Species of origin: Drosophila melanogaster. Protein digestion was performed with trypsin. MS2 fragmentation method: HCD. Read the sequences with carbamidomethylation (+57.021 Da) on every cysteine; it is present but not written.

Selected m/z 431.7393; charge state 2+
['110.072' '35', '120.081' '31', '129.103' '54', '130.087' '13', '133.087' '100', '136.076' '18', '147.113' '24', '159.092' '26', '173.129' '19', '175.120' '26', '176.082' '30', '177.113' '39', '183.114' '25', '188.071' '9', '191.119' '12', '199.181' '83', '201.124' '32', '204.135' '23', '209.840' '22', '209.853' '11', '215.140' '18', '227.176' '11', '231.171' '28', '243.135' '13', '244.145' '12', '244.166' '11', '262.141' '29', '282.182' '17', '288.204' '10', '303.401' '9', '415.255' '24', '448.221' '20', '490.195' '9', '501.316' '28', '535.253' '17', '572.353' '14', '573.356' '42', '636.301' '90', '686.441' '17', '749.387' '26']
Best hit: IITSWDK
Match probability: 0.99
Modifications: none
Mass error: +5.1 ppm
Taxon: Drosophila melanogaster
Neutral mass: 861.464 Da
Order taken from the database: none
Peak identities: {"y1-H2O": 129.103, "y1-NH3": 130.087, "y1": 147.113, "Imm-W": 159.092, "a2": 199.181, "b2": 227.176, "y2": 262.141, "b4": 415.255, "y3": 448.221, "TSWD internal": 490.195, "y4": 535.253, "y5": 636.301, "y6": 749.387}